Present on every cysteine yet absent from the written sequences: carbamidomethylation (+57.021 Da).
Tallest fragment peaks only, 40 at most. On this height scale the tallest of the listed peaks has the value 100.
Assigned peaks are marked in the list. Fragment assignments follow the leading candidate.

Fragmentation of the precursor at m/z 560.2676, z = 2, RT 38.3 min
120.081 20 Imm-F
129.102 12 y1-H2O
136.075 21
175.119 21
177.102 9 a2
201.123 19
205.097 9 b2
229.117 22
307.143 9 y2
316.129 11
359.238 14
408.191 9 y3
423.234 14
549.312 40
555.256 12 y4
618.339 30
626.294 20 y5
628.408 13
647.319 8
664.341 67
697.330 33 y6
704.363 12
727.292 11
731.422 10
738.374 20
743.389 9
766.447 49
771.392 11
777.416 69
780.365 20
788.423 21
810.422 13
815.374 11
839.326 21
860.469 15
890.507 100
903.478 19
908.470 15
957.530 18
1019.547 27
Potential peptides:
* GFAFAAFTCK: 90%
Calculated mass: 1118.5219 Da; Precursor mass error: -1.1 ppm; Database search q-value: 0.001; Protein match: RRM domain-containing protein (PPAR00522_LOCUS19875, A0A7S0VG84); Position in protein: 98-107; Observed mass: 1118.521 Da

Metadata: Organism(s): Polytomella sp. SAG 198.80. Experimental condition: strain: SAG 198.80; material: cells; medium: HBP medium with butyrate (1 gC/L); time: exponential growth phase. Proteolysis: trypsin. Acquisition instrument: Q Exactive HF.